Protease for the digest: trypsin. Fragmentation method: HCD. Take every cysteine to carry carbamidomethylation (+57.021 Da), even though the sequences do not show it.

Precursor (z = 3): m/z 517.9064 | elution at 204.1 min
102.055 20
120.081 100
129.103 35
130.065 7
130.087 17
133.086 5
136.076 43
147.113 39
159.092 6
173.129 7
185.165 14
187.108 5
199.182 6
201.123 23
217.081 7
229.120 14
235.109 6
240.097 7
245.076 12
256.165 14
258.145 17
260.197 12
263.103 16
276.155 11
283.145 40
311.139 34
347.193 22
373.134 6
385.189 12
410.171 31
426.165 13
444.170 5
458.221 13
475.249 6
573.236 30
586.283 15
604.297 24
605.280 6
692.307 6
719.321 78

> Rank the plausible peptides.
- YFFDFLDEQAEK (very high, 99%)

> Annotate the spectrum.
y1 147.113 | y2 276.155 | y3 347.193 | y4 475.249 | y5 604.297 | y6 719.321 | b2 311.139 | b4 573.236 | y1-H2O 129.103 | y1-NH3 130.087 | y2-H2O 258.145 | y4-NH3 458.221 | y5-H2O 586.283 | a2 283.145 | LD-CO internal 201.123 | DE-CO internal 217.081 | LD internal 229.120 | FD-CO internal 235.109 | DE internal 245.076 | FD internal 263.103 | DEQ internal 373.134 | FFD internal 410.171 | DEQA internal 444.170 | imm(E) 102.055 | imm(F) 120.081 | imm(Y) 136.076